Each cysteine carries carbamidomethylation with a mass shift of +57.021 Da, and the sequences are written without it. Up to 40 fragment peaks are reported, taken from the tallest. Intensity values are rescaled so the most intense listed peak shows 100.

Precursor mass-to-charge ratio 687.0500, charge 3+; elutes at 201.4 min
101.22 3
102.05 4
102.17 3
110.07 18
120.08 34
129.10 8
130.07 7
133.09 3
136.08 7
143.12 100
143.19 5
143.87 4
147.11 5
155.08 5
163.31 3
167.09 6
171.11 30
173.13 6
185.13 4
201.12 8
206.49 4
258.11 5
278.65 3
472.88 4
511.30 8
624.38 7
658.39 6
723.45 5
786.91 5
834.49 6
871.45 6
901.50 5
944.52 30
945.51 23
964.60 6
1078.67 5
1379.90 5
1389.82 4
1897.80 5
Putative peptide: GLSDEQIHTILQVLGHVAK as its M+1 isotope
Posterior probability: 0.90
Lower-ranked matches: none close
Calculated mass: 2057.1269 Da | Backbone bonds with an ion: 8 of 18 | From protein: E3 ubiquitin-protein ligase RNF25 (RNF25, Q96BH1) | Residues whose order the peaks leave open: G1-L2, S3-I7, H8-I10, L11-Q12, G15-H16, V17-A18
Fragment assignments: 102.05 (imm. E), 110.07 (imm. H), 129.10 (y1-H2O), 143.12 (a2), 147.11 (y1), 171.11 (b2), 201.12 (y2-NH3), 258.11 (int. EQ), 511.30 (y5), 624.38 (y6), 658.39 (y12++), 723.45 (y7), 834.49 (y8-NH3), 871.45 (b16++), 944.52 (y17++), 964.60 (y9)

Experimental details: The specimen is from Homo sapiens. Sample details: material: formalin-fixed paraffin-embedded tumor tissue; clinical group: diffuse large B-cell lymphoma; mixed: patient tumor and super-SILAC cell line standard; extract: tryptic peptides, strong anion exchange fractionation. Cleaved with trypsin. Note that fragmentation was by HCD.